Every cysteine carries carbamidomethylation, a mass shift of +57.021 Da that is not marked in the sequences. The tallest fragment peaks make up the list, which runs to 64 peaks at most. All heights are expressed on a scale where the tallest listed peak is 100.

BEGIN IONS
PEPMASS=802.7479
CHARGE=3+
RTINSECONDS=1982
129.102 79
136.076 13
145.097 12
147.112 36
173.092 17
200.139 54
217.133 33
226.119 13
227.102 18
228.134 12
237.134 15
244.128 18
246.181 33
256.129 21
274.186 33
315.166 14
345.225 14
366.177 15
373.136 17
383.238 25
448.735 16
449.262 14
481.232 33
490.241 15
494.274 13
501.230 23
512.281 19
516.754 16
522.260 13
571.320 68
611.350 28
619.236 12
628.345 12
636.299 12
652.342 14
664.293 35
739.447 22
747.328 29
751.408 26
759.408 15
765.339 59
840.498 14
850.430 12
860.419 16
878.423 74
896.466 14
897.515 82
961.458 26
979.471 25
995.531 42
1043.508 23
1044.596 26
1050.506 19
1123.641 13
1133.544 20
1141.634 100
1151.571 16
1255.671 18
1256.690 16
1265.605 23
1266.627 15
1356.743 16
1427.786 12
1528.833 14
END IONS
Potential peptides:
1. KDAGEYTITATNPFGTKVEHVK (99%)
Modified residues: none; Chemical formula: C107H168N28O35; Calculated mass: 2405.2227 Da; Precursor mass error: -0.3 ppm; Intensity explained: 77%; Bond coverage: 19 of 21; Protein match: Titin (TTN, Q8WZ42); Organism: Homo sapiens; Observed mass: 2405.222 Da; Order taken from the database: K1-D2, G4-E5
Fragment assignments: {"1141.63": "y10", "897.52": "y8", "129.10": "y1-H2O", "878.42": "b8", "571.32": "y10^2", "765.34": "b7", "147.11": "y1", "664.29": "b6", "481.23": "b9-H2O^2", "246.18": "y2", "747.33": "b7-H2O", "611.35": "y5", "961.46": "b9-H2O", "1044.60": "y9", "979.47": "b9", "383.24": "y3", "1265.61": "b12", "501.23": "b5", "739.45": "y6", "1133.54": "b11-H2O", "1050.51": "b10", "512.28": "y4", "244.13": "b2", "227.10": "b2-NH3", "1255.67": "y11", "173.09": "int. TA", "373.14": "int. DAGE", "516.75": "b10-H2O^2", "860.42": "b8-H2O", "1356.74": "y12", "1151.57": "b11", "366.18": "int. VEH", "490.24": "b9^2", "237.13": "int. HV", "315.17": "b3", "449.26": "y8^2", "840.50": "y7", "1528.83": "y14", "1123.64": "y10-H2O", "494.27": "y4-H2O", "226.12": "b2-H2O", "136.08": "immonium Y", "145.10": "int. TA-CO", "1427.79": "y13", "628.35": "y11^2", "636.30": "a6", "850.43": "a8"}

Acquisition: In terms of species, the sample is from Homo sapiens. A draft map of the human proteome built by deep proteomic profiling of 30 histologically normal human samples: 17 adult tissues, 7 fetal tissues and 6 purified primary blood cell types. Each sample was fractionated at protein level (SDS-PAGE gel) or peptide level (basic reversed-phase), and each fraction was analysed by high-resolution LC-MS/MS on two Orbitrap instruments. Conditions of this sample: clinical group: histologically normal; time: fetal; material: heart; extract: basic reversed-phase peptide fractionation; method: basic reversed-phase fractionation, LTQ Orbitrap Elite; fraction: 03. Cleavage enzyme: trypsin. Fragmentation technique: HCD.